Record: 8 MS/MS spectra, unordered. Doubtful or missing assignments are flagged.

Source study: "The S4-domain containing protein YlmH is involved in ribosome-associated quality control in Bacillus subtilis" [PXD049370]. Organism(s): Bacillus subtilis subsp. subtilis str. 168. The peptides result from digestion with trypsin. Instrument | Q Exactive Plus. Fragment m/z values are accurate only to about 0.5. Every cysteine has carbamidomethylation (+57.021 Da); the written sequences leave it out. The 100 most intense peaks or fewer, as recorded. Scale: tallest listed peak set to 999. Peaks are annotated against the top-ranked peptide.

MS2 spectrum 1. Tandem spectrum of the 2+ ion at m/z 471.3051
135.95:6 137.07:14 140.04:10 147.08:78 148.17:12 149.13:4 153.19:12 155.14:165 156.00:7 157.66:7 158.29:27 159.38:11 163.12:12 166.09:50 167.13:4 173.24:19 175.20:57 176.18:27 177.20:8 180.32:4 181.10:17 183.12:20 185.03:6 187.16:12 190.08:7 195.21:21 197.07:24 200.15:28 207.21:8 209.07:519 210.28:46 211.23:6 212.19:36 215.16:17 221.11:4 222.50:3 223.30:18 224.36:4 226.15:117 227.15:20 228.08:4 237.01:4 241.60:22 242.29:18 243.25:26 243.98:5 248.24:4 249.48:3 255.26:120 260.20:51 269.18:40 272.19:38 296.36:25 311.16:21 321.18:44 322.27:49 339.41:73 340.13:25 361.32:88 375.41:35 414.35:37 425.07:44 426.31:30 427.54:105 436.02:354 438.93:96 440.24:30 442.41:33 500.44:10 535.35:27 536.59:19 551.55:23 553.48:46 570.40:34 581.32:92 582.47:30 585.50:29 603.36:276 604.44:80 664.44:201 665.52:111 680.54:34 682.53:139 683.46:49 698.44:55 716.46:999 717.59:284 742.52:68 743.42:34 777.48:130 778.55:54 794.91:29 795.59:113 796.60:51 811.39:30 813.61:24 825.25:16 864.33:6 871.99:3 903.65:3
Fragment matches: none made
Putative IDs: no confident match
Precursor neutral mass: 940.596 Da

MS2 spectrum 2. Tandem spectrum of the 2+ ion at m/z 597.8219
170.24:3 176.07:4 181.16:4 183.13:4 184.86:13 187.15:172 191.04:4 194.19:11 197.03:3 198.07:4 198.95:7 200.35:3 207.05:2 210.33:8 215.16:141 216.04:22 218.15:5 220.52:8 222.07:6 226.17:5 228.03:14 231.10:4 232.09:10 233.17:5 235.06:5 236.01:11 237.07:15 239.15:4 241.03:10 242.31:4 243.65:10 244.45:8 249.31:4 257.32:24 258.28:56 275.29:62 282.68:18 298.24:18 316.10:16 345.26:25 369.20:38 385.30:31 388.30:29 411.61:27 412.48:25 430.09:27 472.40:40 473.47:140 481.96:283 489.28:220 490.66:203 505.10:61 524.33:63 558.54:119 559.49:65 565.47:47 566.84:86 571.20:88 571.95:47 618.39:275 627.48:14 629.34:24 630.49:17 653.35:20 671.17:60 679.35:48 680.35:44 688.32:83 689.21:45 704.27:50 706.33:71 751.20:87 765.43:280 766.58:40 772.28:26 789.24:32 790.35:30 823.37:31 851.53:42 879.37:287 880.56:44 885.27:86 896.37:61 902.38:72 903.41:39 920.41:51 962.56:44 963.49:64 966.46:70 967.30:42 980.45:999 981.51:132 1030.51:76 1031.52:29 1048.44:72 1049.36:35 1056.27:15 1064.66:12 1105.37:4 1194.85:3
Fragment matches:
| m/z | ion |
|---|---|
| 275.29 | y2 |
| 388.30 | y3 |
| 489.28 | y4 |
| 618.39 | y5 |
| 765.43 | y6 |
| 879.37 | y7 |
| 980.45 | y8 |
| 490.66 | y8^2 |
| 215.16 | b2 |
| 430.09 | b4 |
| 706.33 | b6 |
| 920.41 | b8 |
| 1048.44 | b9 |
| 962.56 | y8-18 |
| 963.49 | y8-17 |
| 481.96 | y8-18^2 |
| 688.32 | b6-18 |
| 902.38 | b8-18 |
| 1030.51 | b9-18 |
| 187.15 | a2 |
| 766.58 | y6+i |
| 880.56 | y7+i |
| 981.51 | y8+i |
| 1049.36 | b9+i |
Putative IDs:
1) TLTNFETIQK, probability 0.99
Formula: C53H87N13O18 | Protein match: Small ribosomal subunit protein uS2 (rpsB, P21464) | Precursor neutral mass: 1193.629 Da | Termini: one end was not made by the enzyme

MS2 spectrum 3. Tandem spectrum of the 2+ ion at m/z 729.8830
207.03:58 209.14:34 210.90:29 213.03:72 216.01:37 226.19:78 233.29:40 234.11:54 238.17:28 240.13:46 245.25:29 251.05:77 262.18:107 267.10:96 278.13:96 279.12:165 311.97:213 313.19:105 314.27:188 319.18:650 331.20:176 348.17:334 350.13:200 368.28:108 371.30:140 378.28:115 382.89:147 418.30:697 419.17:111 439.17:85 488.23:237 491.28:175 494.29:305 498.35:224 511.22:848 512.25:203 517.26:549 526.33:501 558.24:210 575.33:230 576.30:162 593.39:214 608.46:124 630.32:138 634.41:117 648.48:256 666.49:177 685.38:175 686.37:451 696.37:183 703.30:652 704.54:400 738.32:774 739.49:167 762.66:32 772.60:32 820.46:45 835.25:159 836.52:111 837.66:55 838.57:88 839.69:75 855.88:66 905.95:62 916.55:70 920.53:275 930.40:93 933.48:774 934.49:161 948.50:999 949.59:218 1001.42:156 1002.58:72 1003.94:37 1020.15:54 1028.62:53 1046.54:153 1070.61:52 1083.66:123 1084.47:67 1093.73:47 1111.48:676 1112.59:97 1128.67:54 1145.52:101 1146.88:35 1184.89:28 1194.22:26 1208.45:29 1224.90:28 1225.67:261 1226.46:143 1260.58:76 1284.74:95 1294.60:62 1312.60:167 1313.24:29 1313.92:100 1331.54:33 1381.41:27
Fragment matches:
| m/z | ion |
|---|---|
| 234.11 | y2 |
| 348.17 | y3 |
| 511.22 | y4 |
| 836.52 | y7 |
| 933.48 | y8 |
| 1046.54 | y9 |
| 1145.52 | y10 |
| 1260.58 | y11 |
| 314.27 | b2 |
| 526.33 | b4 |
| 738.32 | b6 |
| 418.30 | b7^2 |
| 948.50 | b8 |
| 1111.48 | b9 |
| 1225.67 | b10 |
| 1312.60 | b11 |
| 331.20 | y3-17 |
| 1028.62 | y9-18 |
| 1128.67 | y10-17 |
| 930.40 | b8-18 |
| 1294.60 | b11-18 |
| 498.35 | a4 |
| 920.53 | a8 |
| 512.25 | y4+i |
| 739.49 | b6+i |
| 837.66 | y7+i |
| 934.49 | y8+i |
| 949.59 | b8+i |
| 1112.59 | b9+i |
Putative IDs:
1) [+42.0106]-RDVLPDPIYNSK, probability 0.90
Formula: C65H103N17O21 | Protein match: Small ribosomal subunit protein uS7 (rpsG, P21469) | Precursor neutral mass: 1457.751 Da

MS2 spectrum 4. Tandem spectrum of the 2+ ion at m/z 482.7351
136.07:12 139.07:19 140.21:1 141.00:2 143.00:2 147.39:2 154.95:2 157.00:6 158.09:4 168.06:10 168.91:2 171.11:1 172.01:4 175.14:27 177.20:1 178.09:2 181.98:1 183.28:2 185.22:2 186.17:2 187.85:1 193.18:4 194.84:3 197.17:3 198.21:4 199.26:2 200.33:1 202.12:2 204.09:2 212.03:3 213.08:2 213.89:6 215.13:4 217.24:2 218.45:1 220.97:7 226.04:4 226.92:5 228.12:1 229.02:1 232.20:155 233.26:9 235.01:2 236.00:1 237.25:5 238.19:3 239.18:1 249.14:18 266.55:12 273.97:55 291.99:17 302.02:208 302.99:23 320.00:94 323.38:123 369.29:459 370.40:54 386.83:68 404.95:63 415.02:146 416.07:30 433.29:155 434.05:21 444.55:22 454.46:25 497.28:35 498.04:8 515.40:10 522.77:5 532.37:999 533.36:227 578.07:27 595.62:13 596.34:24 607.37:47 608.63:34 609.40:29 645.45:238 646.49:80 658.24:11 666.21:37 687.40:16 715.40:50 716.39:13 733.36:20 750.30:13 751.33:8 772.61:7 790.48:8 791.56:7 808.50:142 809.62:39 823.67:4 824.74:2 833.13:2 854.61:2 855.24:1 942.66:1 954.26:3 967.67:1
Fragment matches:
| m/z | ion |
|---|---|
| 175.14 | y1 |
| 232.20 | y2 |
| 369.29 | y3 |
| 532.37 | y4 |
| 645.45 | y5 |
| 323.38 | y5^2 |
| 808.50 | y6 |
| 404.95 | y6^2 |
| 433.29 | b4 |
| 596.34 | b5 |
| 733.36 | b6 |
| 715.40 | b6-18 |
| 370.40 | y3+i |
| 533.36 | y4+i |
| 646.49 | y5+i |
| 716.39 | b6-18+i |
| 809.62 | y6+i |
Putative IDs:
1) [+42.0106]-GGYLYHGR, probability 0.80
2) other, probability 0.20
Precursor neutral mass: 963.456 Da

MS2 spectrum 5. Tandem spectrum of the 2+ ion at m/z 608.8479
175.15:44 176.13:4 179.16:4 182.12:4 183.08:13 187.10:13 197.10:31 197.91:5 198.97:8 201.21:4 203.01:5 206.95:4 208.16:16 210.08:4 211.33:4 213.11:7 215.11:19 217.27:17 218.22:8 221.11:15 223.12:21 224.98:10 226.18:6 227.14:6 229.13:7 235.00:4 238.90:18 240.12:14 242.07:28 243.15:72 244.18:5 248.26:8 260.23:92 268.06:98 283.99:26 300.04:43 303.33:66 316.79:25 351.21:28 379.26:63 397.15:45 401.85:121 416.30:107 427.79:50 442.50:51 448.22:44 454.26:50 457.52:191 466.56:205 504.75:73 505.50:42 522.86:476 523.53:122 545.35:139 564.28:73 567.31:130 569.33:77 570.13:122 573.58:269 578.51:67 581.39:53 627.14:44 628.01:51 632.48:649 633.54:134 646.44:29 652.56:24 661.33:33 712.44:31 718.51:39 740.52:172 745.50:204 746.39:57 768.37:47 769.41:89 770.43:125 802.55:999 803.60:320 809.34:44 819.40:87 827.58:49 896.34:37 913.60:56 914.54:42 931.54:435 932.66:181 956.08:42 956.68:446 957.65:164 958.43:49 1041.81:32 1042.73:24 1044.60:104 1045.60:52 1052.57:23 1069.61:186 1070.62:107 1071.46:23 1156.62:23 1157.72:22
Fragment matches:
| m/z | ion |
|---|---|
| 175.15 | y1 |
| 303.33 | y2 |
| 416.30 | y3 |
| 545.35 | y4 |
| 632.48 | y5 |
| 316.79 | y5^2 |
| 745.50 | y6 |
| 802.55 | y7 |
| 401.85 | y7^2 |
| 931.54 | y8 |
| 466.56 | y8^2 |
| 1044.60 | y9 |
| 522.86 | y9^2 |
| 573.58 | y10^2 |
| 913.60 | y8-18 |
| 457.52 | y8-18^2 |
| 268.06 | b3-18 |
| 397.15 | b4-18 |
| 454.26 | b5-18 |
| 567.31 | b6-18 |
| 633.54 | y5+i |
| 746.39 | y6+i |
| 803.60 | y7+i |
| 932.66 | y8+i |
| 1045.60 | y9+i |
Putative IDs:
1) ATLQ[+0.9840]GLSELKR, probability 0.99
Formula: C52H93N15O18 | Protein match: Small ribosomal subunit protein uS5 (rpsE, P21467) | Precursor neutral mass: 1215.681 Da

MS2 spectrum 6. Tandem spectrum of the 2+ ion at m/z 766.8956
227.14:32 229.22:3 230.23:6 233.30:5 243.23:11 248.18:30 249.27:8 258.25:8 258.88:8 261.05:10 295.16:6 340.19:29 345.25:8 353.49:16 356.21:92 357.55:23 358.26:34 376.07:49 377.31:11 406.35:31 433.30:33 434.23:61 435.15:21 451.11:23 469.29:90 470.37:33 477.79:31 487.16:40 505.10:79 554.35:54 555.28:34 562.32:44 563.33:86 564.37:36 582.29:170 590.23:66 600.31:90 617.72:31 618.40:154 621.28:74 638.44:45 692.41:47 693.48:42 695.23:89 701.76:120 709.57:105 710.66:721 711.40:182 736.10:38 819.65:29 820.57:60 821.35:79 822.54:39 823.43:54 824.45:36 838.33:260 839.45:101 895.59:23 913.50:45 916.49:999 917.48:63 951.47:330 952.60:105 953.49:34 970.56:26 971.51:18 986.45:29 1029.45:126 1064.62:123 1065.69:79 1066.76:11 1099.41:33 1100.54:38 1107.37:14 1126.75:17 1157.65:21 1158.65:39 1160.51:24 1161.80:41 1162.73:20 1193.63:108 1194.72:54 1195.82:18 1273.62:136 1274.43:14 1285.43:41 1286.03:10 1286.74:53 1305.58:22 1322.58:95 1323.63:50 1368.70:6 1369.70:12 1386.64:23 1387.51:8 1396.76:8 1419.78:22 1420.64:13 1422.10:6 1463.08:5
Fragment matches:
| m/z | ion |
|---|---|
| 248.18 | y2 |
| 376.07 | y3 |
| 433.30 | y4 |
| 562.32 | y5 |
| 709.57 | y6 |
| 838.33 | y7 |
| 951.47 | y8 |
| 1064.62 | y9 |
| 1193.63 | y10 |
| 1322.58 | y11 |
| 1419.78 | y12 |
| 710.66 | y12^2 |
| 340.19 | b3 |
| 469.29 | b4 |
| 582.29 | b5 |
| 695.23 | b6 |
| 1100.54 | b9 |
| 1157.65 | b10 |
| 1285.43 | b11 |
| 1386.64 | b12 |
| 358.26 | y3-18 |
| 692.41 | y6-17 |
| 821.35 | y7-17 |
| 1305.58 | y11-17 |
| 451.11 | b4-18 |
| 554.35 | a5 |
| 470.37 | b4+i |
| 822.54 | y7-17+i |
| 839.45 | y7+i |
| 952.60 | y8+i |
| 1065.69 | y9+i |
| 1194.72 | y10+i |
| 1323.63 | y11+i |
| 1387.51 | b12+i |
| 1420.64 | y12+i |
Putative IDs:
1) IPEELLQ[+0.9840]FEGQTK, probability 0.80
2) IPEELLQFEGQ[+0.9840]TK, probability 0.15
Protein match: DNA topoisomerase 4 subunit B (parE, Q59192) | Precursor neutral mass: 1531.777 Da

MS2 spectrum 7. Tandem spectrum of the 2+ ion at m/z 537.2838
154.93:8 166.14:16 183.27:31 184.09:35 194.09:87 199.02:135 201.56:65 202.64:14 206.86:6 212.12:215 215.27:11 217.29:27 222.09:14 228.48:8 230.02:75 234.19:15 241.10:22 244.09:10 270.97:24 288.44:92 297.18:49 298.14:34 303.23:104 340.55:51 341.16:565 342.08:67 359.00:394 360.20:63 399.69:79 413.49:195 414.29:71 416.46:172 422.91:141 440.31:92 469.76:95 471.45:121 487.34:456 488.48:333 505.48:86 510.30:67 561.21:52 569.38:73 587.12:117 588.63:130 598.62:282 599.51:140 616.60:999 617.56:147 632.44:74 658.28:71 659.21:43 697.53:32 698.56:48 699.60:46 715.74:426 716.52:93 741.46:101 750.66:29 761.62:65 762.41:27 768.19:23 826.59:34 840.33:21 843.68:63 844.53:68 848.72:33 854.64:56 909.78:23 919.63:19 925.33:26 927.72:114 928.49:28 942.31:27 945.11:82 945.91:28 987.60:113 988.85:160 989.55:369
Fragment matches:
| m/z | ion |
|---|---|
| 303.23 | y2 |
| 416.46 | y3 |
| 487.34 | y4 |
| 616.60 | y5 |
| 715.74 | y6 |
| 844.53 | y7 |
| 422.91 | y7^2 |
| 988.85 | y9 |
| 658.28 | b7 |
| 927.72 | b9 |
| 697.53 | y6-18 |
| 698.56 | y6-17 |
| 826.59 | y7-18 |
| 212.12 | b3-18 |
| 341.16 | b4-18 |
| 440.31 | b5-18 |
| 569.38 | b6-18 |
| 617.56 | y5+i |
Putative IDs:
1) [+27.9949]-GGSEVEALRK, probability 0.90
Formula: C44H76N14O17 | Protein match: Small ribosomal subunit protein uS3 (rpsC, P21465) | Precursor neutral mass: 1072.553 Da

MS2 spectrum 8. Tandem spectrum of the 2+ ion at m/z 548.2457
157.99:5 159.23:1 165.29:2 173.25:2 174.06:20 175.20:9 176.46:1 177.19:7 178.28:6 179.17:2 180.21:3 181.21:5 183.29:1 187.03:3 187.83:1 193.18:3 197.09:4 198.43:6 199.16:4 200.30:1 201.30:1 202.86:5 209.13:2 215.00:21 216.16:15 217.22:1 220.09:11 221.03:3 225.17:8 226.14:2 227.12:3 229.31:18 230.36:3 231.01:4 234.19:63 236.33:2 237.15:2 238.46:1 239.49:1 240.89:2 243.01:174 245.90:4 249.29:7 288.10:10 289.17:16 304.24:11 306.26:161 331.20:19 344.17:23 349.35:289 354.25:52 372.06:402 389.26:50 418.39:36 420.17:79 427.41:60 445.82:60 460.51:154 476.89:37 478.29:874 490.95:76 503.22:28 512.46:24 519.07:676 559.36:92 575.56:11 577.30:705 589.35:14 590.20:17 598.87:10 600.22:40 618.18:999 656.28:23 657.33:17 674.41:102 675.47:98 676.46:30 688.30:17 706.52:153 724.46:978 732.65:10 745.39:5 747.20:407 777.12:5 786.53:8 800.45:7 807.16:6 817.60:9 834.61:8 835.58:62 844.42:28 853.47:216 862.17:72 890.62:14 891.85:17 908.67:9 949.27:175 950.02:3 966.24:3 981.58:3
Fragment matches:
| m/z | ion |
|---|---|
| 234.19 | y2 |
| 349.35 | y3 |
| 478.29 | y4 |
| 577.30 | y5 |
| 724.46 | y6 |
| 853.47 | y7 |
| 427.41 | y7^2 |
| 476.89 | y8^2 |
| 243.01 | b2 |
| 372.06 | b3 |
| 519.07 | b4 |
| 618.18 | b5 |
| 747.20 | b6 |
| 862.17 | b7 |
| 949.27 | b8 |
| 600.22 | b5-18 |
| 844.42 | b7-18 |
| 215.00 | a2 |
| 344.17 | a3 |
Putative IDs:
1) [+27.9949]-DVEFVEDSK, probability 0.90
Formula: C47H70N10O20 | Protein match: Small ribosomal subunit protein uS8 (rpsH, P12879) | Precursor neutral mass: 1094.477 Da